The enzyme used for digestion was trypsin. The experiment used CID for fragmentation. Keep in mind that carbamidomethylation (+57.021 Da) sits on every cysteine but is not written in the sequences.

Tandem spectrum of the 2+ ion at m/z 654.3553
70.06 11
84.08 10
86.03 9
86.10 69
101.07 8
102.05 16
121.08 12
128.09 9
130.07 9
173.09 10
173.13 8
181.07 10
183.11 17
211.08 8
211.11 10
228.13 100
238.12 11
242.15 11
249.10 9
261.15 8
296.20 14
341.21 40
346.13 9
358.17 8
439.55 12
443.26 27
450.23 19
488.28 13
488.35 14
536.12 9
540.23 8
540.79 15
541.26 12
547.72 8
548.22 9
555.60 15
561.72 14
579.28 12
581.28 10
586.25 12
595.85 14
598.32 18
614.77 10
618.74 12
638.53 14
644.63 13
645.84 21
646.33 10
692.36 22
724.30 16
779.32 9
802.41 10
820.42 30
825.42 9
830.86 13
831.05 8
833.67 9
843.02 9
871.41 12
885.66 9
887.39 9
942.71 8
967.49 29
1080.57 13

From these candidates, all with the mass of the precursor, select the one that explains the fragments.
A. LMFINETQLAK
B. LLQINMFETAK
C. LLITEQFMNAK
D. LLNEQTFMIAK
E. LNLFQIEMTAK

The answer is E. Matching the b and y ions to the spectrum gives 0 for A, 0 for B, 0 for C, 3 for D and 10 for E.

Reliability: confident
What each peak is: b(2) at 228.13 | Imm-L/I at 86.10 | b(3) at 341.21 | y(7) at 820.42 | y(8) at 967.49 | y(6) at 692.36 | precursor-NH3++ at 645.84 | y(4) at 450.23 | Imm-E at 102.05 | y(9)++ at 540.79 | y(9) at 1080.57 | b(4) at 488.28 | y(5) at 579.28 | internal QI at 242.15 | Imm-K-NH3 at 84.08 | b(2)-NH3 at 211.11 | internal TA at 173.09 | y(7)-H2O at 802.41 | Imm-Q at 101.07